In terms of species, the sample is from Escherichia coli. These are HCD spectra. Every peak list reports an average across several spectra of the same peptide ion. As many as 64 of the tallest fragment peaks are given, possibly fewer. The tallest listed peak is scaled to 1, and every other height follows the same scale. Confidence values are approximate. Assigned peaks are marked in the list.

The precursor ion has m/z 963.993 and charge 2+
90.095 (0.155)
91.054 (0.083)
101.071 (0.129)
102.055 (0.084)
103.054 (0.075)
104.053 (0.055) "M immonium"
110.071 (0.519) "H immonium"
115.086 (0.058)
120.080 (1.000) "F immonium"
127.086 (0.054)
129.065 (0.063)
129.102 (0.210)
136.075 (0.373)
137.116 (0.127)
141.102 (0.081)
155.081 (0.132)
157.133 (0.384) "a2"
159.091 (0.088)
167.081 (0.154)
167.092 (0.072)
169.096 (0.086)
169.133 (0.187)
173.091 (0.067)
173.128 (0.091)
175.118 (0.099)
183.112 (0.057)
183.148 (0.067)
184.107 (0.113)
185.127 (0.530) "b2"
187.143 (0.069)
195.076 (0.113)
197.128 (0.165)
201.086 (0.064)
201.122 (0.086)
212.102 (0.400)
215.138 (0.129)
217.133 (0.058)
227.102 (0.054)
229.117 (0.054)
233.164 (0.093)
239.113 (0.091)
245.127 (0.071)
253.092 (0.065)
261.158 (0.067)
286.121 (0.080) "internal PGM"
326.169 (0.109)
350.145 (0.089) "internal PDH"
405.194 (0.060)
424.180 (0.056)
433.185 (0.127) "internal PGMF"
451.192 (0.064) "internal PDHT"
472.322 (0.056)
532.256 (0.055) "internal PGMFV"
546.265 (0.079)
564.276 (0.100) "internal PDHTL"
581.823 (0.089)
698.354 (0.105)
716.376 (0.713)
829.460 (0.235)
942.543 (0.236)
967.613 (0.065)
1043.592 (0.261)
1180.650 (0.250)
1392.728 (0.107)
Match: AIFPN[Deamidated]PDHTLLPGMFVR[Deamidated]
Conf.: 0.60
Also possible: DEIGDWRIILHSPYGR - 0.15
Another sequence also explains some of the peaks.